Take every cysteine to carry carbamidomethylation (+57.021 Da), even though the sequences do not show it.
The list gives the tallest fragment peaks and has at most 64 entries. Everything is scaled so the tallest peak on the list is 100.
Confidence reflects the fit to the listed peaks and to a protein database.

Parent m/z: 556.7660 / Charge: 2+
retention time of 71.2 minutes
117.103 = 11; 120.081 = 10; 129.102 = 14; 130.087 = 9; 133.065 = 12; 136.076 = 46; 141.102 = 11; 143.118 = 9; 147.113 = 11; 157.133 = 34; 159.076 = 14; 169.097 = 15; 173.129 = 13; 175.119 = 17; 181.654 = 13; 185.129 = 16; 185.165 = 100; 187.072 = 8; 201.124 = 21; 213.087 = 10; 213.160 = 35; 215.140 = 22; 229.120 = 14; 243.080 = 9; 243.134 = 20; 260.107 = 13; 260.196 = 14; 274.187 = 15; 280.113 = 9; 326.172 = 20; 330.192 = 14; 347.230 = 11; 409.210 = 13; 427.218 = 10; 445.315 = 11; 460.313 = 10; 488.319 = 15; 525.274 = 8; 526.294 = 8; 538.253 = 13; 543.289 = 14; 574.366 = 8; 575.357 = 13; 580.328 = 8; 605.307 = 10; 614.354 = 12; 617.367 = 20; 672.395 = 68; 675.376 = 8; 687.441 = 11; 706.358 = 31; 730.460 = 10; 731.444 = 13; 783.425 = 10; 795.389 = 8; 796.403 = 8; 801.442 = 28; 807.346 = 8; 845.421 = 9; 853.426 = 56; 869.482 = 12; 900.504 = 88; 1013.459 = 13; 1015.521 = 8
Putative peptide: VCFTMAEVR, 0.99
Theoretical neutral mass: 1111.5154 Da | Matched intensity: 16% | Bond coverage: 6 of 8 | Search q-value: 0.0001 | Protein: Carbamoyl phosphate synthase large chain (carB, P9WPK3) | Position in protein: 153-161 | Organism: Mycobacterium tuberculosis | Precursor neutral mass: 1111.517 Da | Stretches of unproven order: M5-E7
Fragment matches: 120.081 (immonium F), 175.119 (y1+), 229.120 (y4-NH3++), 260.107 (b2+), 274.187 (y2+), 427.218 (y7++), 605.307 (y5+), 706.358 (y6+), 853.426 (y7+), 1013.459 (y8+)
Probable second peptide in the scan: VIVEPDLTVK (2+, m/z 556.83): 147.113 (y1+), 213.160 (b2+), 347.230 (y3+), 460.313 (y4+), 672.395 (y6+), 801.442 (y7+), 900.504 (y8+)

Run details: Derived from Mycobacterium tuberculosis H37Rv. Cleavage enzyme: trypsin. MS instrument: Orbitrap Eclipse.